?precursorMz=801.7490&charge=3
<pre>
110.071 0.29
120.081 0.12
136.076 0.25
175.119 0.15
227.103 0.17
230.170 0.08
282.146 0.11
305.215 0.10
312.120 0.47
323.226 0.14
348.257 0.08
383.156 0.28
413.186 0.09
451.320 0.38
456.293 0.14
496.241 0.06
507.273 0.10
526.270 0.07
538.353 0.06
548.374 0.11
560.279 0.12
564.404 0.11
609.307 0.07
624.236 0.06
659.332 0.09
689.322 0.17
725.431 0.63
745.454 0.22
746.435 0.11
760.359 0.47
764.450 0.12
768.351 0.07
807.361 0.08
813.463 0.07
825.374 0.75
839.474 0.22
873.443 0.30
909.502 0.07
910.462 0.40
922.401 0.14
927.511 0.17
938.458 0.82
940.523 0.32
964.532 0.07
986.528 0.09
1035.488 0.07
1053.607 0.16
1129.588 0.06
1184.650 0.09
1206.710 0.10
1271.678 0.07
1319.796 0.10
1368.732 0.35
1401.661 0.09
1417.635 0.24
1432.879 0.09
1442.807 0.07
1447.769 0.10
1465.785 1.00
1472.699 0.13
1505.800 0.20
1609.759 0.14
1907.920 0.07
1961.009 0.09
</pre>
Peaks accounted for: 1465.785 [y14] | 938.458 [b6] | 825.374 [b5] | 725.431 [y7] | 910.462 [a6] | 1368.732 [y13] | 940.523 [y9] | 839.474 [y8] | 1053.607 [y10] | 175.119 [y1] | 456.293 [y4] | 282.146 [internal-PPS] | 507.273 [b2] | 1447.769 [y14-H2O] | 305.215 [cleaved tag] | 413.186 [internal-PPSM] | 1184.650 [y11] | 807.361 [b5-H2O] | 768.351 [b4] | 1271.678 [y12] | 526.270 [internal-PPSML]
ID: (tmtpro)-SDC(cam)TGLPPSMLTNPATPLAR
Probability: 99%
Alternatives: none
Molecular formula: C96[13C]7H172N26[15N]2O33S2; Source protein: PiggyBac transposable element derived 5 (Pgbd5, D3ZSZ4); Protein positions: 370-389; Residues whose order the peaks leave open: S1-D2, C3-T4, P14-T16, P17-A19

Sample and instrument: The sample is from Rattus norvegicus. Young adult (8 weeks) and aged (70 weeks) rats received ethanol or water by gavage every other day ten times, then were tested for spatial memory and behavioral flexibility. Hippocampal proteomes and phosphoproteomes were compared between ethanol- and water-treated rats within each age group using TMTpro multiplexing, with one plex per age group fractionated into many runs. For digestion, trypsin was used. The instrument used was Q Exactive HF.